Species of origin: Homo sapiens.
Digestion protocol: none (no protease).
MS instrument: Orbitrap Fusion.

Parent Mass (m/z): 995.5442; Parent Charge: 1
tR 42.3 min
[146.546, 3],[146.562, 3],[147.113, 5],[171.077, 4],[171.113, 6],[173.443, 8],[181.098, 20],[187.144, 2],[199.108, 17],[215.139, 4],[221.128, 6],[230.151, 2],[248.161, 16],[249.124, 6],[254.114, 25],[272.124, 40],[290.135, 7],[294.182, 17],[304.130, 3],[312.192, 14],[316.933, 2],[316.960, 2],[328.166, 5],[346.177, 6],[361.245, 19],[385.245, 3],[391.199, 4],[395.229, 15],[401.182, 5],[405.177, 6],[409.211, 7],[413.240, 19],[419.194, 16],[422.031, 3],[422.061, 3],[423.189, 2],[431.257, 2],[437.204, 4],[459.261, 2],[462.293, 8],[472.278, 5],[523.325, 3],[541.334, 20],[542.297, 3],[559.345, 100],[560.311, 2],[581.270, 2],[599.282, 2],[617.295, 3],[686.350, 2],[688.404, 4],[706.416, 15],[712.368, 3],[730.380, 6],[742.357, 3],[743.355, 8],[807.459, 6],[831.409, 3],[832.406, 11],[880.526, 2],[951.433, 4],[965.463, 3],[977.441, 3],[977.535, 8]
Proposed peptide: STTFPTLTK
Posterior probability: 99%
Also possible: none found
Calculated monoisotopic mass: 994.5335 Da; Error: +3.4 ppm; Share of listed intensity explained: 66%; Backbone bonds with an ion: 7 of 8; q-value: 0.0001; Source protein: Mucin-16 (MUC16, Q8WXI7); Taxon: Homo sapiens; Precursor neutral mass: 994.537 Da
Interpreted peaks:
147.11 → y1
171.11 → int. PT-28
181.10 → int. PT-18
187.14 → int. TL-28
199.11 → int. PT
215.14 → int. TL
221.13 → int. TF-28
230.15 → y2-18
248.16 → y2
249.12 → int. TF
290.14 → b3
294.18 → int. PTL-18
312.19 → int. PTL
328.17 → int. TFP-18
346.18 → int. TFP
361.25 → y3
409.21 → a4
413.24 → int. PTLT
419.19 → b4-18
437.20 → b4
459.26 → int. FPTL
462.29 → y4
541.33 → y5-18
559.35 → y5
617.30 → b6-18
688.40 → y6-18
706.42 → y6
730.38 → b7-18
807.46 → y7
977.54 → prec-18